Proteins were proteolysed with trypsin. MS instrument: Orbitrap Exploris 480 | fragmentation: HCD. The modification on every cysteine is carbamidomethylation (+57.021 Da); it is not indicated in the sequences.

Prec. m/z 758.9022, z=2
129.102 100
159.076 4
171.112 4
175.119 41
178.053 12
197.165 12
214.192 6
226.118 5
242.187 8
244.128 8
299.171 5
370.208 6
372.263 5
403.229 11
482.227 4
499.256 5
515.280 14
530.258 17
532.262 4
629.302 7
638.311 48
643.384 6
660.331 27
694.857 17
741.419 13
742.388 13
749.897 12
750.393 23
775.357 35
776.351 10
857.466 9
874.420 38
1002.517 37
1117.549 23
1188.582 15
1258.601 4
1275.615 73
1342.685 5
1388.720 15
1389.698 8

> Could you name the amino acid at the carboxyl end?
Arginine, i.e. R.

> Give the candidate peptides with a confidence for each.
KISADKVDQEVER
Assignment confidence: firm, 99%

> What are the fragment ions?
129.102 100 ?
159.076 4 int SA
171.112 4 ?
175.119 41 y1
178.053 12 ?
197.165 12 ?
214.192 6 a2
226.118 5 ?
242.187 8 b2
244.128 8 int DK
299.171 5 ?
370.208 6 ?
372.263 5 ?
403.229 11 y3
482.227 4 ?
499.256 5 ?
515.280 14 b5
530.258 17 ?
532.262 4 ?
629.302 7 y11-H2O++
638.311 48 y11++
643.384 6 b6
660.331 27 y5
694.857 17 y12++
741.419 13 ?
742.388 13 ?
749.897 12 precursor-H2O++
750.393 23 precursor-NH3++
775.357 35 y6
776.351 10 ?
857.466 9 b8
874.420 38 y7
1002.517 37 y8
1117.549 23 y9
1188.582 15 y10
1258.601 4 y11-NH3
1275.615 73 y11
1342.685 5 b12
1388.720 15 ?
1389.698 8 ?

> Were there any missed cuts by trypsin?
Count: 2. Location: after K1 and K6.

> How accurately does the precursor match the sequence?
The m/z should be 758.9019 in theory, so the error is +0.4 ppm.